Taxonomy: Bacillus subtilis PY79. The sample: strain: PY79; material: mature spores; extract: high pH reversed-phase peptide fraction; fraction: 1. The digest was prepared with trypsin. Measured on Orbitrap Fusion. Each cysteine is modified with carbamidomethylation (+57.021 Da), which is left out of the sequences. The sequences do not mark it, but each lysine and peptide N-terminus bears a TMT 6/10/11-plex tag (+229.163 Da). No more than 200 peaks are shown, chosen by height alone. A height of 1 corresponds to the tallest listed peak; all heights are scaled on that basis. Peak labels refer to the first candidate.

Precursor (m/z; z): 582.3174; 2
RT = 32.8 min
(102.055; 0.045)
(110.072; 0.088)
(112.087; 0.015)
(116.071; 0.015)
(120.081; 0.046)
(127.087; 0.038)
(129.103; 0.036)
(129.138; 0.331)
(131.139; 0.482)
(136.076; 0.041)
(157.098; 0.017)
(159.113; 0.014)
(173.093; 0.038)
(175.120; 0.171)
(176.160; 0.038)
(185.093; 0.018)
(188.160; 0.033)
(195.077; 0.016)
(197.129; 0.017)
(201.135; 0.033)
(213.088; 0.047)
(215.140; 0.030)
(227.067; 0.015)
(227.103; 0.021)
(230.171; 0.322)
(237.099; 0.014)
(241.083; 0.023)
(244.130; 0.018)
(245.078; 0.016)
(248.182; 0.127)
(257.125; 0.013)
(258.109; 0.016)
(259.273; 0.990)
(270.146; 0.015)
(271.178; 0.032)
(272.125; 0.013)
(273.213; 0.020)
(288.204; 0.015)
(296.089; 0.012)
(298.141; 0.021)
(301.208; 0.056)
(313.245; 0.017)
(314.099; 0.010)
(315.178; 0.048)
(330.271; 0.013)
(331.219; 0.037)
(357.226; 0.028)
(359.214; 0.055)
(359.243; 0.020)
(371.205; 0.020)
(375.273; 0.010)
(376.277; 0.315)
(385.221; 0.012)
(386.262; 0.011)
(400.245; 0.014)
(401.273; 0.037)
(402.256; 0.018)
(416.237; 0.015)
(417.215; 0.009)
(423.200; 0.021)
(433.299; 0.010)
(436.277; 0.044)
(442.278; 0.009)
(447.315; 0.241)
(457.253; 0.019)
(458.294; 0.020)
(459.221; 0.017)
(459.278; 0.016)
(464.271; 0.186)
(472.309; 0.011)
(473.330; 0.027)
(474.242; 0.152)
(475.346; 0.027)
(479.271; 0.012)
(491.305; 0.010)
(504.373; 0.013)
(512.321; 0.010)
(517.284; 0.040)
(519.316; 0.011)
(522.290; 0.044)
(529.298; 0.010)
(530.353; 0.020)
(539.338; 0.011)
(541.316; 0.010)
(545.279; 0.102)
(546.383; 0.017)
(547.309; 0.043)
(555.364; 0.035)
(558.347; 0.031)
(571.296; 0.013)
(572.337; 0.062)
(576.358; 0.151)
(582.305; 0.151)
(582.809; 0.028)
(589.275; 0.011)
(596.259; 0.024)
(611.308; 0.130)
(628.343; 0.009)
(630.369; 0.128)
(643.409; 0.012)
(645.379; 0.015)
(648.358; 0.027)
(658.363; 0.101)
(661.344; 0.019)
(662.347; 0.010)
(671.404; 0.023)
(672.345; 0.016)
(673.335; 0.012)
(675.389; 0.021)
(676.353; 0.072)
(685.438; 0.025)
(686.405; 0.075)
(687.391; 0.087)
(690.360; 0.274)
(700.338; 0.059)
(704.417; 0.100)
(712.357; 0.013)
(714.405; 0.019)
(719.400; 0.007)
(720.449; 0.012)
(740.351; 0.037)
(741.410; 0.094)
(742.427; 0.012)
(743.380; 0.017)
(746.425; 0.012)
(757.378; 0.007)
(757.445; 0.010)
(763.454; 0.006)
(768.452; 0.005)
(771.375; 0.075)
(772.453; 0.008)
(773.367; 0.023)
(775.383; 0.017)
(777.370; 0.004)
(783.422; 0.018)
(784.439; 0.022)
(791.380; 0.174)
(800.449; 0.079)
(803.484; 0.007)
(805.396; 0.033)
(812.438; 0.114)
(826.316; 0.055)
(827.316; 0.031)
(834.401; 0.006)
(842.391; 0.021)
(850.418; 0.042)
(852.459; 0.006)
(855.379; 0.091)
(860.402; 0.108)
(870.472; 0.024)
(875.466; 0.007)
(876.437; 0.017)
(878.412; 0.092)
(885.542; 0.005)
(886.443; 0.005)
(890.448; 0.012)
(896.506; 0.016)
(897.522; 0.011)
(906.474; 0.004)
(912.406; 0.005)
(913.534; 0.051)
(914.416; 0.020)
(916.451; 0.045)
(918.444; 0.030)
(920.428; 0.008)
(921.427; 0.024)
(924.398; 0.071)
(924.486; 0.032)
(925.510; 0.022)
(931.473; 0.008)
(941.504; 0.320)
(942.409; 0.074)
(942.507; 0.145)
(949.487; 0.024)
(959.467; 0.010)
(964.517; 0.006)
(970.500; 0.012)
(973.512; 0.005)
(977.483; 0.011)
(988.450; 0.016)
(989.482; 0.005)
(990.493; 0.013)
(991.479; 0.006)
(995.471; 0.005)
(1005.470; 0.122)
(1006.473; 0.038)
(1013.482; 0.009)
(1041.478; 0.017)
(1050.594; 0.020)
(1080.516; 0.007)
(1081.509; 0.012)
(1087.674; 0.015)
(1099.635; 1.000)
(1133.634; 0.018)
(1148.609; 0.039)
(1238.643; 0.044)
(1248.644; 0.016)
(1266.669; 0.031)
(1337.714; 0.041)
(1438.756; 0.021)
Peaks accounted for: y1 +R at 175.120 | y2 +I at 288.204 | y3 +A at 359.243 | b1 +E at 359.214 | b2 +G at 416.237 | b3 +E at 545.279 | b4 +I at 658.363 | b5 +M(+15.99) at 805.396 | b6 +A at 876.437 | y2-NH3 at 271.178 | y4-CH4SO at 442.278 | y5-CH4SO at 555.364 | b6-CH4SO at 812.438 | a1 at 331.219 | a3 at 517.284 | a4 at 630.369 | imm. E at 102.055 | imm. R-NH3 at 112.087 | intact tag at 230.171 | tag reporter at 129.138 | tag reporter at 131.139
Candidate: EGEIM(+15.99)AIR
Confidence in the match: 90%
Other candidates: none
Modified residues: oxidation on M5
Calculated monoisotopic mass: 1162.6219 Da
Share of listed intensity explained: 20%
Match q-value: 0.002
Source protein: Aminodeoxychorismate/anthranilate synthase component 2 (pabA, P28819)
Position in protein: 149-156
Measured neutral mass: 1162.620 Da
Order not fixed by the main ion series: none
Likely also present: AYM(+15.99)EDSVQEAK/3 at m/z 582.30, with y1 at 376.277 | y2 at 447.315 | b2 at 464.271 | y3 at 576.358 | b3 at 611.308 | y4 at 704.417 | b4 at 740.351 | y5 at 803.484 | b5 at 855.379 | b6 at 942.409 | b7 at 1041.478